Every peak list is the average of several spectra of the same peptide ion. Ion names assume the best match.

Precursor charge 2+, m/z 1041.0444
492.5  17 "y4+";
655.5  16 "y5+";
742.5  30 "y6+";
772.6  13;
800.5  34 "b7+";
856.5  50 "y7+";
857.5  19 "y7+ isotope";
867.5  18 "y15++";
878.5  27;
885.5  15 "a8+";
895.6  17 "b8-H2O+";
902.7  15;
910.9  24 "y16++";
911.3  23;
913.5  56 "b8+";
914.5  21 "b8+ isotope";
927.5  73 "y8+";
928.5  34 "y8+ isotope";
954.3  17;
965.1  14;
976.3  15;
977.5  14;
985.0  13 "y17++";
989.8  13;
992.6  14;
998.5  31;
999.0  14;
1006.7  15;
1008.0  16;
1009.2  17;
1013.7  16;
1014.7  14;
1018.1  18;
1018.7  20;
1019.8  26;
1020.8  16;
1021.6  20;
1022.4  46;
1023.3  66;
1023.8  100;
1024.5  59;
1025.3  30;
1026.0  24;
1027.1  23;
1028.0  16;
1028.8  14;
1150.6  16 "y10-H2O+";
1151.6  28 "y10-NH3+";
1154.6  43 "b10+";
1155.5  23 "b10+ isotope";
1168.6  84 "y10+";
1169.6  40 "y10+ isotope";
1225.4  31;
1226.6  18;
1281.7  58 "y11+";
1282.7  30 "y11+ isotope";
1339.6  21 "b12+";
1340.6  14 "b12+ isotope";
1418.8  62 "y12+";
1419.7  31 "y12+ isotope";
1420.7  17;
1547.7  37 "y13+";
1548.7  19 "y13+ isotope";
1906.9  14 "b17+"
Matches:
* LFSSVEHLQLANSYGLFR (99%)
Modifications: none
Matched intensity: 54%
Protein: Lipase maturation factor 2 (Lmf2, A1L1J9)
Location: 438-455
Taxon: Rattus norvegicus
Residues the ladder does not order: S4-V5, Q9-L10, G15-F17

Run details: Origin (species): Rattus norvegicus. Fragmentation = CID. The fragment scans are low resolution (about ±0.5 m/z).